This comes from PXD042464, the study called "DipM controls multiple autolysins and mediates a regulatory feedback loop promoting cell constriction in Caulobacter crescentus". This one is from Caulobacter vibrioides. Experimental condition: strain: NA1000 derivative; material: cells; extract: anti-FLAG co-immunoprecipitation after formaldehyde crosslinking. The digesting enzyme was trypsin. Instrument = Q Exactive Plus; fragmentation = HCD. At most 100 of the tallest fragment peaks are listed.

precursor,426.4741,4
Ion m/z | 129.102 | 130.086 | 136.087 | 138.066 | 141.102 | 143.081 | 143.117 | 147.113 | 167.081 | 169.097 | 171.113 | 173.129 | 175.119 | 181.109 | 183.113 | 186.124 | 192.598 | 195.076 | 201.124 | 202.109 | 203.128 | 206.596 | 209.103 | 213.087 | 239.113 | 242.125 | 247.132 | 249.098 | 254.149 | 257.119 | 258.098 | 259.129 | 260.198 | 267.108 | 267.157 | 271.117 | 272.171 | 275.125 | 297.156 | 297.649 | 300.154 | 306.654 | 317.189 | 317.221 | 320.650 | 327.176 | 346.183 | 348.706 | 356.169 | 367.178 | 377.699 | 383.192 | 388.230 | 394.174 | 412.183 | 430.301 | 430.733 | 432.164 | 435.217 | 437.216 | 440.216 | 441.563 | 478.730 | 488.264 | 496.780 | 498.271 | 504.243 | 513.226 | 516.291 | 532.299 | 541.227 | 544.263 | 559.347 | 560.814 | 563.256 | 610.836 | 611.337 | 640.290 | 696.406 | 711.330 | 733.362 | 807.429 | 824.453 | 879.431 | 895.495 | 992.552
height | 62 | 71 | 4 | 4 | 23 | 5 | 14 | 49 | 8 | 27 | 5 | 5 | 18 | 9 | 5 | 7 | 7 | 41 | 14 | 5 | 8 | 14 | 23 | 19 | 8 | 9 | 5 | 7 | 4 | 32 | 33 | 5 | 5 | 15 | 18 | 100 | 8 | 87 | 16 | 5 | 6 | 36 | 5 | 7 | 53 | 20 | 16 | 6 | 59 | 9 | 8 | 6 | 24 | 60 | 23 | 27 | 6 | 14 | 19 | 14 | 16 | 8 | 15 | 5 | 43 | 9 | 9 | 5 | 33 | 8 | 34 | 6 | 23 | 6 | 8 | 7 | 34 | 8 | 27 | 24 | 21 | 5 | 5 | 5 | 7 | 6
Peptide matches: {"HHHEVAPAQHELGLK": 0.99}
Mods: none
Calculated mass: 1701.8699 Da
Error: -1.5 ppm
Backbone bonds with an ion: 13 of 14
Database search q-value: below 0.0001
Protein match: Glutamine synthetase (glnA, A0A0H3C9D7)
Residues: 211-225
Organism: Caulobacter vibrioides
Measured neutral mass: 1701.867 Da
Order not shown by the fragments: none
Fragment matches:
* 147.11 = y1
* 260.20 = y2
* 317.22 = y3
* 430.30 = y4
* 559.35 = y5
* 696.41 = y6
* 348.71 = y6²⁺
* 824.45 = y7
* 895.50 = y8
* 992.55 = y9
* 496.78 = y9²⁺
* 532.30 = y10²⁺
* 388.23 = y11³⁺
* 275.13 = b2
* 138.07 = b2²⁺
* 412.18 = b3
* 206.60 = b3²⁺
* 541.23 = b4
* 271.12 = b4²⁺
* 640.29 = b5
* 320.65 = b5²⁺
* 711.33 = b6
* 356.17 = b6²⁺
* 879.43 = b8
* 440.22 = b8²⁺
* 504.24 = b9²⁺
* 129.10 = y1-H2O
* 130.09 = y1-NH3
* 807.43 = y7-NH3
* 488.26 = y9-NH3²⁺
* 257.12 = b2-H2O
* 394.17 = b3-H2O
* 247.13 = a2
* 141.10 = int AP-CO
* 143.12 = int VA-CO
* 169.10 = int AP
* 171.11 = int VA
* 239.11 = int HE-CO
* 249.10 = int HE-H2O
* 267.11 = int HE
* 297.16 = int PAQ
* 300.15 = int EVA
* 437.22 = int HEVA
* 563.26 = int PAQHE